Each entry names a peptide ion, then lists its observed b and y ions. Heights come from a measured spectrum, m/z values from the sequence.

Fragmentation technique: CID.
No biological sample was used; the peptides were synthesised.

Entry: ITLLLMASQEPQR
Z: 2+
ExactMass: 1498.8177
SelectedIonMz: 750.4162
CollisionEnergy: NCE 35
mz: [303.178, 328.223, 400.230, 441.307, 529.273, 530.266, 554.391, 643.350, 657.331, 685.432, 693.874, 744.363, 756.469, 815.401, 843.501, 946.441, 971.559, 1059.525, 1100.602, 1172.609, 1325.713]
intensity: [0.020, 0.040, 0.780, 0.100, 1.000, 0.180, 0.150, 0.170, 0.350, 0.190, 0.020, 0.460, 0.090, 0.360, 0.160, 0.350, 0.590, 0.150, 0.820, 0.030, 0.110]
label: ["y2", "b3", "y3", "b4", "y4", "y9^2+", "b5", "y11^2+", "y5", "b6", "y12^2+", "y6", "b7", "y7", "b8", "y8", "b9", "y9", "b10", "y10", "b12"]

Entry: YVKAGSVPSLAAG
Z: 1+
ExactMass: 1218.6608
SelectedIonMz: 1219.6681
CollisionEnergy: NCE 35
mz: [391.234, 462.271, 515.282, 519.293, 606.325, 614.351, 701.383, 705.393, 758.404, 802.446, 829.441, 889.478, 957.536, 1002.562, 1056.605, 1073.599, 1144.636]
intensity: [0.010, 0.020, 0.270, 0.040, 0.040, 0.070, 0.010, 1.000, 0.060, 0.020, 0.100, 0.080, 0.340, 0.720, 0.030, 0.720, 0.730]
label: ["b3", "b4", "y6", "b5", "b6", "y7", "y8", "b7", "y9", "b8", "y10", "b9", "y11", "b10", "y12", "b11", "b12"]

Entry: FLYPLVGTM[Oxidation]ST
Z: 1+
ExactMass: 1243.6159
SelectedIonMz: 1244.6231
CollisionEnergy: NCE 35
mz: [512.202, 521.276, 611.271, 634.360, 724.355, 733.428, 790.450, 821.407, 891.497, 984.471, 1038.533, 1097.555, 1125.565]
intensity: [0.040, 0.010, 0.170, 0.050, 0.020, 0.390, 0.060, 1.000, 0.070, 0.450, 0.210, 0.040, 0.230]
label: ["y5", "b4", "y6", "b5", "y7", "b6", "b7", "y8", "b8", "y9", "b9", "y10", "b10"]

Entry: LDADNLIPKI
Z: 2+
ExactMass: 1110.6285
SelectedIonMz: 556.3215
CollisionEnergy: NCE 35
mz: [229.118, 260.197, 300.155, 357.250, 406.747, 415.182, 442.266, 470.334, 490.774, 499.779, 529.225, 583.418, 642.309, 697.461, 755.393, 812.488, 852.446, 883.525, 980.541, 998.552]
intensity: [0.090, 0.060, 0.020, 1.000, 0.050, 0.020, 0.060, 0.180, 0.170, 0.170, 0.040, 0.030, 0.100, 0.050, 0.490, 0.030, 0.050, 0.160, 0.050, 0.030]
label: ["b2", "y2", "b3", "y3", "y7^2+", "b4", "y8^2+", "y4", "b9^2+", "y9^2+", "b5", "y5", "b6", "y6", "b7", "y7", "b8", "y8", "b9", "y9"]